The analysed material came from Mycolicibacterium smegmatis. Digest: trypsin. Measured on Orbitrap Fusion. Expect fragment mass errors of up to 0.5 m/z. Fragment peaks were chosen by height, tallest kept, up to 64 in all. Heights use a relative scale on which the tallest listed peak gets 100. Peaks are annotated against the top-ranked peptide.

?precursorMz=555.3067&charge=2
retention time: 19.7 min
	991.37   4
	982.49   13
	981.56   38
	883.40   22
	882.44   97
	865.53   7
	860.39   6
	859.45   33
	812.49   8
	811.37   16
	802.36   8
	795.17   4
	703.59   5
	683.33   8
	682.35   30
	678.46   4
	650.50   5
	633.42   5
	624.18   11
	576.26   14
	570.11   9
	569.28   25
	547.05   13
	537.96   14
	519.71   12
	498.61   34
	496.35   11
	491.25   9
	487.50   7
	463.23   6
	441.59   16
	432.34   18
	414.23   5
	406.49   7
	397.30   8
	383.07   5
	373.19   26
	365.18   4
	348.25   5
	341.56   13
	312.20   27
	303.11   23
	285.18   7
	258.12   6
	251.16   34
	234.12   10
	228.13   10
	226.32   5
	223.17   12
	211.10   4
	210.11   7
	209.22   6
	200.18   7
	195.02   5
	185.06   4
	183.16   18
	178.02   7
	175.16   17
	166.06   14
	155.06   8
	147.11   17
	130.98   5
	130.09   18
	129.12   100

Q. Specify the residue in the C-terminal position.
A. Arginine (R)

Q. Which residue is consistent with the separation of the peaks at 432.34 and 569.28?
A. It works out to 136.94, which fits histidine (H) (residue mass 137.06).

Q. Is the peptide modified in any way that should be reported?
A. None to report.

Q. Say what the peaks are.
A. 175.16: y1, 303.11: y2, 432.34: y3, 569.28: y4, 682.35: y5, 811.37: y6, 882.44: y7, 981.56: y8, 491.25: y8^2, 228.13: b2, 678.46: b6, 414.23: y3-18, 210.11: b2-18, 200.18: a2, 570.11: y4 isotope, 683.33: y5 isotope, 812.49: y6 isotope, 883.40: y7 isotope, 982.49: y8 isotope

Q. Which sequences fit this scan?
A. KVAELHEQR - 99%

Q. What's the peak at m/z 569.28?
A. m/z 569.28 is assigned as y4, that is, the last 4 residues (HEQR), charge 1+.